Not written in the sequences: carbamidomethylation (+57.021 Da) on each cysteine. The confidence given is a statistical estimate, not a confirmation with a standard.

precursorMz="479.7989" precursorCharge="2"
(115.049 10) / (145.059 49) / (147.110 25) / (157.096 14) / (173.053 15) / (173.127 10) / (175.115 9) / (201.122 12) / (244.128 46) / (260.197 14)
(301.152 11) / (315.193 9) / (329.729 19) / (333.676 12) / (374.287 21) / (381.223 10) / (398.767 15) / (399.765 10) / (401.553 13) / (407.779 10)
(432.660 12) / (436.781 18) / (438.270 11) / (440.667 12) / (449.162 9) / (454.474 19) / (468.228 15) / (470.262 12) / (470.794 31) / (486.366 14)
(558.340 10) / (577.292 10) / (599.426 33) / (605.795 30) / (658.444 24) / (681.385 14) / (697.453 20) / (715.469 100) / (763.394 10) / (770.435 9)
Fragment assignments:
715.469	y_7
145.059	b_2
244.128	b_3
470.794	parent-H2O++
147.110	y_1
658.444	y_6
697.453	y_7-H2O
329.729	y_6++
398.767	y_8-H2O++
157.096	int. GV
260.197	y_2
486.366	y_4
681.385	b_8-H2O
301.152	b_4
407.779	y_8++
Rank 1: SGVGTALLLK
How sure: 99%
Alternative assignments: none
PTMs: none
Formula: C43H79N11O13
Calculated mass: 957.5859 Da
From protein: Transferrin receptor protein 1 (TFRC, P02786)
Position in protein: 419-428
Protein's organism: Homo sapiens
Observed mass: 957.583 Da
Order taken from the database: S1-G2, T5-A6

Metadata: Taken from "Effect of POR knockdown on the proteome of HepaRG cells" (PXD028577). The sample analysed here came from Homo sapiens. Recorded for this sample: strain: HepaRG; material: differentiated HepaRG cells. Peptides were generated by digestion with trypsin. The spectra were recorded on 6550 iFunnel Q-TOF LC/MS.